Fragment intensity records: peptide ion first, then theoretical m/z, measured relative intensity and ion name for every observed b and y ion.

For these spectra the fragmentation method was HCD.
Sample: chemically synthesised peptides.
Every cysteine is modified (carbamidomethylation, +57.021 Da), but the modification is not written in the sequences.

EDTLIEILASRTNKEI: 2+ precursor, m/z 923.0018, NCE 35
[245.08,51] (b2)
[346.12,100] (b3)
[459.21,50] (b4)
[516.30,9] (y9 2+)
[572.29,24] (b5)
[572.84,6] (y10 2+)
[637.36,8] (y11 2+)
[701.34,25] (b6)
[760.43,10] (y6)
[814.42,6] (b7)
[847.46,53] (y7)
[918.50,82] (y8)
[1031.58,91] (y9)
[1144.67,51] (y10)
[1273.71,69] (y11)
[1386.80,24] (y12)

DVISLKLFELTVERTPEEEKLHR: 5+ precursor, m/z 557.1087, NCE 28
[175.12,23] (y1)
[215.10,100] (b2)
[328.19,8] (b3)
[341.70,23] (y5 2+)
[406.22,15] (y6 2+)
[425.26,15] (y3)
[508.27,15] (y12 3+)
[541.95,38] (y13 3+)
[579.65,38] (y14 3+)
[622.66,15] (y15 3+)
[671.68,38] (y16 3+)
[709.38,54] (y17 3+)
[712.37,15] (y11 2+)
[752.08,38] (y18 3+)
[761.90,23] (y12 2+)
[789.77,23] (y19 3+)
[812.43,31] (y13 2+)
[818.78,15] (y20 3+)
[868.97,15] (y14 2+)

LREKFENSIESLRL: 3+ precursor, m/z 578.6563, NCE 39
[132.10,2] (y1)
[270.19,7] (b2)
[288.20,8] (y2)
[337.70,8] (b5 2+)
[399.24,13] (b3)
[401.29,5] (y3)
[402.22,10] (b6 2+)
[459.25,6] (b7 2+)
[488.32,40] (y4)
[502.76,6] (b8 2+)
[527.33,17] (b4)
[617.36,100] (y5)
[674.40,6] (b5)
[730.45,30] (y6)
[803.44,16] (b6)
[817.48,28] (y7)
[917.48,6] (b7)
[931.52,12] (y8)
[1004.52,4] (b8)
[1060.56,3] (y9)

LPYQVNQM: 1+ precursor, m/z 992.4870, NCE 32
[211.14,33] (b2)
[278.12,8] (y2)
[374.21,30] (b3)
[392.16,11] (y3)
[502.27,100] (b4)
[601.33,47] (b5)
[715.38,23] (b6)
[843.44,11] (b7)
[879.40,11] (y7)

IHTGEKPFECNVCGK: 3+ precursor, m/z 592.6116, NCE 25
[147.11,1] (y1)
[204.13,3] (y2)
[251.15,47] (b2)
[352.20,6] (b3)
[364.16,3] (y3)
[520.26,2] (b9 2+)
[555.74,6] (y9 2+)
[577.28,2] (y5)
[619.79,4] (y10 2+)
[666.36,1] (b6)
[706.84,1] (b12 2+)
[712.82,15] (y12 2+)
[737.31,3] (y6)
[763.34,100] (y13 2+)
[831.87,3] (y14 2+)
[866.35,2] (y7)
[1110.47,6] (y9)

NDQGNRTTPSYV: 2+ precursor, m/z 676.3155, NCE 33
[118.09,10] (y1)
[230.08,25] (b2)
[281.15,62] (y2)
[358.14,13] (b3)
[368.18,6] (y3)
[415.16,3] (b4)
[444.20,4] (b8 2+)
[465.23,47] (y4)
[536.24,3] (b10 2+)
[685.30,13] (b6)
[786.35,10] (b7)
[823.43,6] (y7)
[887.40,100] (b8)
[937.47,8] (y8)
[994.50,51] (y9)
[1071.48,59] (b10)
[1122.55,20] (y10)
[1234.54,11] (b11)

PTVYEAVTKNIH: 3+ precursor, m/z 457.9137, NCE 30
[156.08,93] (y1)
[199.11,41] (b2)
[269.16,23] (y2)
[298.18,19] (b3)
[306.68,20] (y5 2+)
[383.20,40] (y3)
[391.73,19] (y7 2+)
[456.25,28] (y8 2+)
[461.24,20] (b4)
[511.30,28] (y4)
[537.78,93] (y9 2+)
[587.32,41] (y10 2+)
[590.28,35] (b5)
[612.35,100] (y5)
[637.84,57] (y11 2+)
[661.32,32] (b6)
[711.41,47] (y6)
[782.45,45] (y7)
[911.49,41] (y8)
[1074.56,26] (y9)

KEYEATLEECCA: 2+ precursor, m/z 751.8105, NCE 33
[250.09,100] (y2)
[258.14,12] (b2)
[410.12,38] (y3)
[421.21,9] (b3)
[482.73,3] (b8 2+)
[539.16,4] (y4)
[547.26,3] (b9 2+)
[550.25,11] (b4)
[621.29,17] (b5)
[668.20,2] (y5)
[722.34,21] (b6)
[781.29,2] (y6)
[835.42,27] (b7)
[964.46,26] (b8)
[1093.50,21] (b9)
[1253.54,8] (b10)

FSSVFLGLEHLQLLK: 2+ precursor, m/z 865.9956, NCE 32
[147.11,15] (y1)
[235.11,13] (b2)
[260.20,13] (y2)
[322.14,10] (b3)
[373.28,10] (y3)
[421.21,10] (b4)
[501.34,10] (y4)
[525.82,3] (y9 2+)
[568.28,3] (b5)
[582.36,9] (y10 2+)
[614.42,11] (y5)
[655.90,9] (y11 2+)
[705.43,4] (y12 2+)
[748.95,6] (y13 2+)
[751.48,17] (y6)
[792.46,4] (y14 2+)
[880.53,22] (y7)
[993.61,12] (y8)
[1050.63,100] (y9)
[1117.57,5] (b10)
[1163.71,52] (y10)
[1230.65,6] (b11)
[1310.78,52] (y11)
[1358.71,7] (b12)
[1471.79,7] (b13)
[1496.88,6] (y13)

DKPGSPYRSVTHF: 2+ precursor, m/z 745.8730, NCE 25
[244.13,6] (b2)
[303.15,10] (y2)
[404.19,4] (y3)
[485.24,3] (b5)
[624.31,100] (y11 2+)
[663.33,30] (b12 2+)
[688.36,48] (y12 2+)
[745.35,69] (b7)
[1006.51,10] (y8)
[1087.55,4] (b10)
[1093.54,2] (y9)
[1150.56,4] (y10)
[1188.60,4] (b11)
[1247.62,16] (y11)

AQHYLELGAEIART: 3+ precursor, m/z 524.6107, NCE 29
[120.07,15] (y1)
[200.10,2] (b2)
[230.65,5] (y4 2+)
[276.17,16] (y2)
[295.17,3] (y5 2+)
[330.69,6] (y6 2+)
[337.16,14] (b3)
[347.20,70] (y3)
[359.20,1] (y7 2+)
[371.68,8] (b6 2+)
[415.74,6] (y8 2+)
[428.22,6] (b7 2+)
[456.73,13] (b8 2+)
[460.29,100] (y4)
[492.25,7] (b9 2+)
[500.23,20] (b4)
[556.77,4] (b10 2+)
[589.33,91] (y5)
[613.31,21] (b5)
[660.37,34] (y6)
[717.39,91] (y7)
[742.35,64] (b6)
[830.47,11] (y8)
[855.44,17] (b7)
[912.46,21] (b8)
[983.49,11] (b9)
[1112.54,8] (b10)

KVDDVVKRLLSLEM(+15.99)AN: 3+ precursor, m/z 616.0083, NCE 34
[133.06,51] (y1)
[204.10,17] (y2)
[228.17,5] (b2)
[343.20,8] (b3)
[351.13,7] (y3)
[458.22,9] (b4)
[470.78,3] (b8 2+)
[527.32,13] (b9 2+)
[557.29,8] (b5)
[583.87,20] (b10 2+)
[627.38,16] (b11 2+)
[656.36,6] (b6)
[683.92,38] (b12 2+)
[748.45,100] (b13 2+)
[784.46,2] (b7)
[809.93,4] (y14 2+)
[821.96,44] (b14 2+)
[857.48,16] (b15 2+)
[859.46,4] (y15 2+)
[940.56,2] (b8)
[1166.73,2] (b10)

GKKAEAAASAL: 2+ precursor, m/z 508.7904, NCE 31
[132.10,84] (y1)
[186.12,19] (b2)
[203.14,100] (y2)
[290.17,27] (y3)
[293.17,2] (b6 2+)
[314.22,6] (b3)
[328.69,11] (b7 2+)
[361.21,8] (y4)
[364.21,33] (b8 2+)
[385.26,9] (b4)
[407.72,64] (b9 2+)
[432.25,3] (y5)
[443.24,72] (b10 2+)
[503.28,3] (y6)
[514.30,19] (b5)
[585.34,29] (b6)
[632.33,4] (y7)
[656.37,45] (b7)
[727.41,68] (b8)
[814.44,67] (b9)
[831.46,9] (y9)
[885.48,48] (b10)

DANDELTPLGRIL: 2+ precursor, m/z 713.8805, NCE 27
[187.07,8] (b2)
[245.19,4] (y2)
[301.11,7] (b3)
[401.29,3] (y3)
[416.14,13] (b4)
[458.31,16] (y4)
[545.18,15] (b5)
[571.39,2] (y5)
[591.79,5] (b11 2+)
[648.33,1] (b12 2+)
[658.27,9] (b6)
[668.45,100] (y6)
[759.32,11] (b7)
[769.49,39] (y7)
[882.58,16] (y8)
[1011.62,6] (y9)
[1126.65,5] (y10)
[1182.57,3] (b11)
[1240.69,1] (y11)